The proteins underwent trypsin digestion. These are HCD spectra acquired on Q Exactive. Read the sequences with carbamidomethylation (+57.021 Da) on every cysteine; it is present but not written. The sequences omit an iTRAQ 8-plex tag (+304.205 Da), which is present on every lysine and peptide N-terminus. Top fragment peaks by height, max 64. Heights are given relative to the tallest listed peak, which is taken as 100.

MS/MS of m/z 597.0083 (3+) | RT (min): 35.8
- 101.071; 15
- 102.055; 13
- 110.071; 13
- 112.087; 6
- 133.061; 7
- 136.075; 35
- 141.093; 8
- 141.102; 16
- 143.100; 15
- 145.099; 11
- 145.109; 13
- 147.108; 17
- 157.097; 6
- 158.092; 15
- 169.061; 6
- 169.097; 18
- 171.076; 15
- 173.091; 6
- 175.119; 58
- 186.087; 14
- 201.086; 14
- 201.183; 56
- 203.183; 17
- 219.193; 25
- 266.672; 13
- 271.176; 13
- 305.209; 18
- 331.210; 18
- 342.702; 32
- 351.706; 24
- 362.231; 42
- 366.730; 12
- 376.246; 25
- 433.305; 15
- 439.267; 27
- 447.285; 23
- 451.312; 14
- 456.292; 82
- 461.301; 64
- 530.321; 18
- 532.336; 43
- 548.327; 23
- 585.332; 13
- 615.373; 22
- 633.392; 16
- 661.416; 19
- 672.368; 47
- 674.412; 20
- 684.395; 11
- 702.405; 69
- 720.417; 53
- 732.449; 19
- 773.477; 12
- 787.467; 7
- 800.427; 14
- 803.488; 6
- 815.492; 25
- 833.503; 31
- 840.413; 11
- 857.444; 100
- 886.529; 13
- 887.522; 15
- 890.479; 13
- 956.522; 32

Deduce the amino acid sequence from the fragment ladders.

In neutral form, the 3+ precursor at m/z 597.0083 has a mass of 1788.003 Da.

Here is the y series, read from the C-terminus and starting from water plus a proton (19.018):
y1 175.119: +156.101 = R
y? 456.292: +281.173 = a gap, left open
y? 585.332: +129.040 = E
y? 672.368: +87.036 = S
y? 800.427: +128.059 = Q
y? 857.444: +57.017 = G
y? 956.522: +99.078 = V
MH+ - last y ion: 832.49 = a gap, left open

b series | from N-terminus | start H+ (1.007):
b1 362.231: +361.224 = G with the terminal +304.21
b2 461.301: +99.070 = V
b3 532.336: +71.035 = A
b4 633.392: +101.056 = T
b5 720.417: +87.025 = S
b6 833.503: +113.086 = L/I

The steps fix GVATSLVGQSE(281.173 Da)R, where a mass stands for residues that they leave open. L is written for L/I.

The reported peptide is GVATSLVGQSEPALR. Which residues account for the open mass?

PAL accounts for the 281.173 gap (calc. 281.174).
Calculated mass 1788.005 Da; observed 1788.003 Da.

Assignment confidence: 99%
Ion assignments: 101.071 is Imm-Q, 102.055 is Imm-E, 112.087 is Imm-R-NH3, 141.102 is int. PA-CO, 157.097 is int. VG, 158.092 is y1-NH3, 169.097 is int. PA, 173.091 is int. AT, 175.119 is y1, 186.087 is int. GQ, 271.176 is y2-NH3, 305.209 is tag ion, 362.231 is b1, 433.305 is a2, 439.267 is y4-NH3, 456.292 is y4, 461.301 is b2, 532.336 is b3, 585.332 is y5, 615.373 is b4-H2O, 633.392 is b4, 672.368 is y6, 702.405 is b5-H2O, 720.417 is b5, 800.427 is y7, 815.492 is b6-H2O, 833.503 is b6, 840.413 is y8-NH3, 857.444 is y8, 956.522 is y9